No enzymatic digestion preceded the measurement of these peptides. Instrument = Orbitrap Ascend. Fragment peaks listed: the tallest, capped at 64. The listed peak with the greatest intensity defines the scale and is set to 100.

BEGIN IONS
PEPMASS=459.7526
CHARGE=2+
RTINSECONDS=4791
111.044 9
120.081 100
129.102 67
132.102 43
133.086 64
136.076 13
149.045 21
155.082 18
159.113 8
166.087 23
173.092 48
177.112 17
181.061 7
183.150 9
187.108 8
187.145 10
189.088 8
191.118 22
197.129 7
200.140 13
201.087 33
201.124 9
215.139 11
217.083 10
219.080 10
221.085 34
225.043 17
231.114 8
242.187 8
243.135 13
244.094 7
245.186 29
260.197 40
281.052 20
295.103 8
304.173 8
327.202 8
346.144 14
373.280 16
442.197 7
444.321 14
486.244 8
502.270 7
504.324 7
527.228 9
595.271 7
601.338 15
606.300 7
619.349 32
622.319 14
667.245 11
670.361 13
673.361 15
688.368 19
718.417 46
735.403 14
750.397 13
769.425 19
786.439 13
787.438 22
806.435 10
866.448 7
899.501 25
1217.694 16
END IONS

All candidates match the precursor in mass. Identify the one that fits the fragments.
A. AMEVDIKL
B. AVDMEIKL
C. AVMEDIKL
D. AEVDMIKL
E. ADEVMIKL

D, which is AEVDMIKL.

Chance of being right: 99%
Explained peaks: 132.102: y1, 173.092: a2, 201.087: b2, 242.187: y2-H2O, 260.197: y2, 346.144: internal VDM, 373.280: y3, 504.324: y4, 601.338: y5-H2O, 619.349: y5, 718.417: y6